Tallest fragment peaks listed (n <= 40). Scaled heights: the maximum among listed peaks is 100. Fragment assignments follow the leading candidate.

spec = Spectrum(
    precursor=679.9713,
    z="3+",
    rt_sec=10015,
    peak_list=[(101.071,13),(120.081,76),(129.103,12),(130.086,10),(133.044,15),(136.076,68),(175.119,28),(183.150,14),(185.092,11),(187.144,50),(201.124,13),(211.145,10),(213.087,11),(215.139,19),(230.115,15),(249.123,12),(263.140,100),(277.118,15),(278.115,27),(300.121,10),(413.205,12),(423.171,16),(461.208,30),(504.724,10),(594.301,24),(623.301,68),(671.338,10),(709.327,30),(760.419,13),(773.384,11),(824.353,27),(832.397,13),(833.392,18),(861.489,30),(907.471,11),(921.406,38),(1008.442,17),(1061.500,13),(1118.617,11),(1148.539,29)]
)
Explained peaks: 175.12 -> y(1), 594.30 -> y(5), 709.33 -> y(6), 824.35 -> y(7), 921.41 -> y(8), 461.21 -> y(8)^2+, 1008.44 -> y(9), 504.72 -> y(9)^2+, 277.12 -> b(2), 249.12 -> a(2), 300.12 -> int(SPD), 413.21 -> int(LSPD), 120.08 -> immonium F, 133.04 -> immonium C(cam), 136.08 -> immonium Y
Top hit: FEVFC(+57.02)YALSPDDGTNFR
Reliability: high, 90%
Modified residues: carbamidomethylation on C5; Precursor mass error: -0.9 ppm; Share of listed intensity explained: 43%; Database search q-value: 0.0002; Stretches of unproven order: F1-E2, V3-L8, G13-F16

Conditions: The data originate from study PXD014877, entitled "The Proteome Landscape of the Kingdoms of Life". Sample conditions: organism: Gallus gallus; fraction: high-pH fraction 7. Enzyme used for proteolysis: trypsin. Spectra were recorded on Q Exactive using HCD fragmentation.